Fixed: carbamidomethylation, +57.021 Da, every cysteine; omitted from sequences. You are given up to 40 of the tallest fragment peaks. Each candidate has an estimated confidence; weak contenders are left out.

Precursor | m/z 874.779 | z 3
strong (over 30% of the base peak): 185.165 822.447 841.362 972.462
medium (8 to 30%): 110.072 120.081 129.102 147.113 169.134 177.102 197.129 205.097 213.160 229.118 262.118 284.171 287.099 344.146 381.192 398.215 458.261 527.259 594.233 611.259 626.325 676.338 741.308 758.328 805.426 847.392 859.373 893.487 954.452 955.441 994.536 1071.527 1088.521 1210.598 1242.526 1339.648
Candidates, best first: {"LVPGPNNMFTLVEDTTAPVVENHK": "99%"}
Modified residues: none
Share of listed intensity explained: 62%
Bond coverage: 12 of 23
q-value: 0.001
Observed mass: 2621.315 Da
Peak annotations: [(110.072, "immonium H"), (120.081, "immonium F"), (129.102, "y1-H2O"), (147.113, "y1"), (169.134, "internal-VP-CO"), (185.165, "a2"), (197.129, "internal-VP"), (213.160, "b2"), (229.118, "internal-VE"), (284.171, "y2"), (344.146, "internal-VED"), (381.192, "y3-NH3"), (398.215, "y3"), (527.259, "y4"), (611.259, "internal-PGPNNM"), (626.325, "y5"), (676.338, "internal-PVVENH"), (805.426, "y7-NH3"), (822.447, "y7"), (893.487, "y8"), (994.536, "y9"), (1071.527, "b10"), (1210.598, "y11"), (1339.648, "y12")]

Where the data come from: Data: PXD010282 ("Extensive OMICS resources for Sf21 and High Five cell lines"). The study covers Spodoptera frugiperda and Trichoplusia ni. Sample conditions: strain: Sf21; material: cells; extract: tryptic peptides, high pH reversed-phase prefractionated; method: MaxQuant Andromeda peak list, HCD FTMS. Digestion protease: trypsin. Charge deconvolution was applied to those fragments whose charge was readable.